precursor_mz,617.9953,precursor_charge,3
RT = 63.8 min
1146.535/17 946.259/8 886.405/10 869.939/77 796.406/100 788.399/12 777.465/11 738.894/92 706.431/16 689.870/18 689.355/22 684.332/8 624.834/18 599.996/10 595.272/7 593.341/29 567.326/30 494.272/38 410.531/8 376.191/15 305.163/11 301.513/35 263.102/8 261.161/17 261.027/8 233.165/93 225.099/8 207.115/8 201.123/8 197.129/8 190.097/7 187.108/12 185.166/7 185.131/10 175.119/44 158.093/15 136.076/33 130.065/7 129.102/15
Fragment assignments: y1+ (175.119); y4+ (494.272); y5+ (593.341); y6+ (706.431); y7+ (777.465); y10++ (567.326); y11++ (624.834); y12++ (689.355); y13++ (738.894); y14++ (796.406); y15++ (869.939); b2+ (261.161); b3+ (376.191); b10+ (1146.535); y1-NH3+ (158.093); y2-NH3+ (305.163); a2+ (233.165); int(AL) (185.131); int(FD) (263.102)
Rank 1: IFDVEDRAEALVATFR
P(correct): 0.99
Mods: none; Calculated mass: 1850.9527 Da; Error: +6.2 ppm; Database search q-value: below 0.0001; Order taken from the database: R7-E9, A13-F15

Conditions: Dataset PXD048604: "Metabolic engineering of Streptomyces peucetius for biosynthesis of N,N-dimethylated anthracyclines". The sample was taken from Streptomyces peucetius subsp. caesius. Digested with trypsin. Instrument = Q Exactive HF; fragmentation = HCD.